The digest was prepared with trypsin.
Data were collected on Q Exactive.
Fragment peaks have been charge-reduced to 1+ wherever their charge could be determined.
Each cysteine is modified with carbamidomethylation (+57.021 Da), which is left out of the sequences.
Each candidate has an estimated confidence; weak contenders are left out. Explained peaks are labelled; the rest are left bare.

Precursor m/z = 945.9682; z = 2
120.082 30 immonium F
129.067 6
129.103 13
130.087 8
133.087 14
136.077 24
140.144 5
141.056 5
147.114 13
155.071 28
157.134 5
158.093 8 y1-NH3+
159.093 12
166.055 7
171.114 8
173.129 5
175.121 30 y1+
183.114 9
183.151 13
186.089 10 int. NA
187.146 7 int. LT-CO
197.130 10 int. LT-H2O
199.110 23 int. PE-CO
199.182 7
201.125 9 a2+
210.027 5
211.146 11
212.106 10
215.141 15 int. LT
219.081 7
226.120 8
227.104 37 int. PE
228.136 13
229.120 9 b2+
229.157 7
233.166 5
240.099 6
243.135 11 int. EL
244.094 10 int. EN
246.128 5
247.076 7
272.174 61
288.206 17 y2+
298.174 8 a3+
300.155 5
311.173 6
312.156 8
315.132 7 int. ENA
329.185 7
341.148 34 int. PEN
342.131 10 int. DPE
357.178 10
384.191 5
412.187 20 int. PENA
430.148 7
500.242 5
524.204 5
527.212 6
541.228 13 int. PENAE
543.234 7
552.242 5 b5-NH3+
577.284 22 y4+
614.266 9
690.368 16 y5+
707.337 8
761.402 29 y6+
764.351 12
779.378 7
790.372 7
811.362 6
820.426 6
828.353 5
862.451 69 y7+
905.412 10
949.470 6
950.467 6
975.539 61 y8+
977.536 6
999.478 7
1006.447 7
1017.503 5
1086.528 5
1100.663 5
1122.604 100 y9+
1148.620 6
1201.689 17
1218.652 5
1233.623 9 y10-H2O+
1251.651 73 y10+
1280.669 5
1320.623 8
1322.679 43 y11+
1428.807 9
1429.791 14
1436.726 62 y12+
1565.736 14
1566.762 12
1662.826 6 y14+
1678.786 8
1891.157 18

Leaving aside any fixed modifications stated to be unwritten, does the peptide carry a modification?
No.

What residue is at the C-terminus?
Arginine, symbol R.

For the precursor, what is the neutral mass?
1889.922 Da. Working: subtract the proton mass 1.00728 from the m/z, then multiply by 2.

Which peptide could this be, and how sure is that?
- IDPENAEFLTALCELR - 99%

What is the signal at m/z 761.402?
The ion observed at m/z 761.402 is y6+. It represents the last 6 residues (ALCELR), charge 1+.

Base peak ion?
The annotation at m/z 1122.604 is y9+, which stands for the last 9 residues (FLTALCELR), charge 1+.

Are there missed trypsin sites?
It has none.

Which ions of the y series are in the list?
y1, y2, y4, y5, y6, y7, y8, y9, y10, y11, y12 and y14.